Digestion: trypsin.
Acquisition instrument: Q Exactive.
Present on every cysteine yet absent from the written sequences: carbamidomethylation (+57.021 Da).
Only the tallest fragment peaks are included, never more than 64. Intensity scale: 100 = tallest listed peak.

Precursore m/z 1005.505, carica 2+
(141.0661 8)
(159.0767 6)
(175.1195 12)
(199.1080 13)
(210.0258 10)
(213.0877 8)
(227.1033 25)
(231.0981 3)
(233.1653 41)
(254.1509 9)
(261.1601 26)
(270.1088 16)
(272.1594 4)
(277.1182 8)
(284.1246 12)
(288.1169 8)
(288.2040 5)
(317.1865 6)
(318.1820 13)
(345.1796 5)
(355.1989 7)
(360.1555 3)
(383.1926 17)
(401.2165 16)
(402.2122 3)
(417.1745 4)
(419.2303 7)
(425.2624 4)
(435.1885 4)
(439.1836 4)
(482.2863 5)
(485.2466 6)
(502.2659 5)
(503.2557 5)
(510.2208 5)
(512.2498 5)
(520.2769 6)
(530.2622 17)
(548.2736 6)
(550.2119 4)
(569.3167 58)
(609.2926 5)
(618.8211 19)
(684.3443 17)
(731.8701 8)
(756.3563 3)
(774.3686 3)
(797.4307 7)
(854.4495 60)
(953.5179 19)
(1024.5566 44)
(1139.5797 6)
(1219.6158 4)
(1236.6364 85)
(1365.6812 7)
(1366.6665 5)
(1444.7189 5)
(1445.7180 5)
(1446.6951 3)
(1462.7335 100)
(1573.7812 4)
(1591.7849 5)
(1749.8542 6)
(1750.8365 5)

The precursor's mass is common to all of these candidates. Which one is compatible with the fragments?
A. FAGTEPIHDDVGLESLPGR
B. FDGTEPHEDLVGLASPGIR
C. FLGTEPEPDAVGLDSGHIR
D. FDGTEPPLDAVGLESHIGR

Selected: C, FLGTEPEPDAVGLDSGHIR. Matched b and y ion counts: 1 for A, 3 for B, 23 for C and 4 for D.

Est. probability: 0.99
Ion assignments:
- 175.12: y1
- 288.20: y2
- 425.26: y3
- 482.29: y4
- 569.32: y5
- 684.34: y6
- 797.43: y7
- 854.45: y8
- 953.52: y9
- 1024.56: y10
- 1139.58: y11
- 1236.64: y12
- 618.82: y12(2+)
- 1365.68: y13
- 1462.73: y14
- 731.87: y14(2+)
- 1591.78: y15
- 1749.85: y17
- 261.16: b2
- 318.18: b3
- 419.23: b4
- 548.27: b5
- 774.37: b7
- 1219.62: y12-NH3
- 1444.72: y14-H2O
- 1445.72: y14-NH3
- 401.22: b4-H2O
- 530.26: b5-H2O
- 756.36: b7-H2O
- 233.17: a2
- 520.28: a5
- 141.07: GT-H2O internal
- 159.08: GT internal
- 199.11: EP-CO internal
- 213.09: PD internal
- 227.10: EP internal
- 231.10: TE internal
- 254.15: LGT-H2O internal
- 272.16: LGT internal
- 284.12: PDA internal
- 383.19: PDAV internal
- 439.18: PEPD internal
- 510.22: PEPDA internal
- 609.29: PEPDAV internal